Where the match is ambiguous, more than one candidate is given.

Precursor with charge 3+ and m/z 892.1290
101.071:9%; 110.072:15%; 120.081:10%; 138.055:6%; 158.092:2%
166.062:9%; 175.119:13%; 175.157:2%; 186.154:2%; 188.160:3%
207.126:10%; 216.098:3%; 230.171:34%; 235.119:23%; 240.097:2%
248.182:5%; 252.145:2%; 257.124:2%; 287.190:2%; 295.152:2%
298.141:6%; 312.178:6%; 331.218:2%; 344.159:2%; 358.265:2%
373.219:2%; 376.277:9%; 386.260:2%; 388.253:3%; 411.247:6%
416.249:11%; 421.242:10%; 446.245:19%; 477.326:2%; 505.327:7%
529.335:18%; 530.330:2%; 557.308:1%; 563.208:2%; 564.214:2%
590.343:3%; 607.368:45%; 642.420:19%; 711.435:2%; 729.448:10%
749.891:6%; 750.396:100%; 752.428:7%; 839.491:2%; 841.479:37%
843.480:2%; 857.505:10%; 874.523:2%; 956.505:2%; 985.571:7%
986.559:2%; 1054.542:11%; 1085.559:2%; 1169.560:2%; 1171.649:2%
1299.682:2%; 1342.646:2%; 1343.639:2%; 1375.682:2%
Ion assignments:
* 175.119 = y1 +R
* 312.178 = y2 +H
* 411.247 = y3 +V
* 607.368 = y5 +PV
* 841.479 = y7 +PH
* 421.242 = y7++
* 956.505 = y8 +D
* 1375.682 = y12
* 416.249 = b1 +(tmt)-W
* 529.335 = b2 +L
* 642.420 = b3 +L
* 729.448 = b4 +S
* 857.505 = b5 +Q
* 985.571 = b6 +Q
* 1299.682 = b9 +QAD
* 158.092 = y1-NH3
* 295.152 = y2-NH3
* 590.343 = y5-NH3
* 711.435 = b4-H2O
* 839.491 = b5-H2O
* 388.253 = a1
* 207.126 = internal PH-CO
* 216.098 = internal SQ
* 235.119 = internal PH
* 257.124 = internal QQ
* 344.159 = internal SQQ
* 101.071 = imm Q
* 110.072 = imm H
* 120.081 = imm F
* 230.171 = whole tag
Top candidate: (tmt)-WLLSQQQADGSFQDPHPVVHR, 0.99
Modified residues: a TMT 6/10/11-plex tag on the N-terminus | Molecular formula: C117[13C]4H181N34[15N]O34 | Monoisotopic mass: 2673.3615 Da | Mass error: +1.4 ppm | Share of listed intensity explained: 58% | Protein's organism: Felis catus | Observed mass: 2673.365 Da | Order taken from the database: Q7-D9, G10-Q13, P15-H16, P17-V18

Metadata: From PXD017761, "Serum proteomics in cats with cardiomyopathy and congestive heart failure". Derived from Felis catus. The study looks for serum protein biomarkers of feline primary cardiomyopathy with congestive heart failure. Serum from cats with cardiomyopathy and congestive heart failure, cats with asymptomatic cardiomyopathy and healthy cats was compared by TMT-based quantitative proteomics. Each run is a TMT sixplex pool of five samples plus a pooled internal standard. Experimental condition: material: serum. The protease used was trypsin. Mass spectrometer: Q Exactive.